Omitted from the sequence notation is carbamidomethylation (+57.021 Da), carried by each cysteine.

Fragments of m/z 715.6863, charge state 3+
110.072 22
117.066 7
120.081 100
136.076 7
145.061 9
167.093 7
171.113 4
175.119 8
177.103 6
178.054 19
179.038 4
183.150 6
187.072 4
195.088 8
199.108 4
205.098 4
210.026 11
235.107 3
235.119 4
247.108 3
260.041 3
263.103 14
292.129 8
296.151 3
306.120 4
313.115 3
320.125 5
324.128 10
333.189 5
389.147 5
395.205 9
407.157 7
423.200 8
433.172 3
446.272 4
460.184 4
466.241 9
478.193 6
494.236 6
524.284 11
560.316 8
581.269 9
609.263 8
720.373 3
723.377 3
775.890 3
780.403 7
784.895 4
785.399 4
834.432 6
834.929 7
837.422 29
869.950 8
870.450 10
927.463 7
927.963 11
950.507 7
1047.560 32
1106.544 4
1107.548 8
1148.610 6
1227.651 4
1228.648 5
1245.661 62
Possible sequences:
1. SGFDAVEGHPTPLGGYNLSAR (prob. 99%)
Precursor mass error: +3.9 ppm
Explained intensity: 82%
Bonds covered: 17 of 20
Protein: Histone deacetylase 4 (HDAC4, P56524)
Stretches of unproven order: S1-G2, G8-H9, S19-A20
Fragment annotation: immonium F 120.081; y12 1245.661; y10 1047.560; y8 837.422; immonium H 110.072; internal FD 263.103; y18²⁺+i 927.963; y10²⁺ 524.284; y17²⁺+i 870.450; internal EGH 324.128; b2 145.061; y5 560.316; y17²⁺ 869.950; internal GH 195.088; internal VEGH 423.200; y1 175.119; b3 292.129; b4 407.157; y16²⁺+i 834.929; internal GH-CO 167.093; y18²⁺ 927.463; immonium Y 136.076; y9 950.507; y7 780.403; a2 117.066; b5 478.193; y11 1148.610; y16²⁺ 834.432; internal GF-CO 177.103; internal GFD 320.125; b4-H2O 389.147; y12-H2O+i 1228.648; y3 333.189; y15²⁺+i 785.399; b5-H2O 460.184; y12-H2O 1227.651; internal AV 171.113; internal EGH-H2O 306.120; internal HP 235.119; internal DA 187.072; internal PT 199.108; y4 446.272; internal GF 205.098; y15²⁺ 784.895; y15-H2O²⁺ 775.890; y6 723.377; internal FD-CO 235.107; y14²⁺ 720.373

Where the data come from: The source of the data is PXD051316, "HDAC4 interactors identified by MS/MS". In terms of species, the sample is from Homo sapiens. The sample: strain: SK-LMS-1; material: cell lysate; genotype: HDAC4-GFP expression; treatment: HDAC4-GFP pull-down (GFP-Trap beads); extract: immunoprecipitate, in-gel trypsin digest; method: nano LC-MS/MS, Top20 data-dependent acquisition. Digestion enzyme: trypsin. Fragment ions were generated by HCD.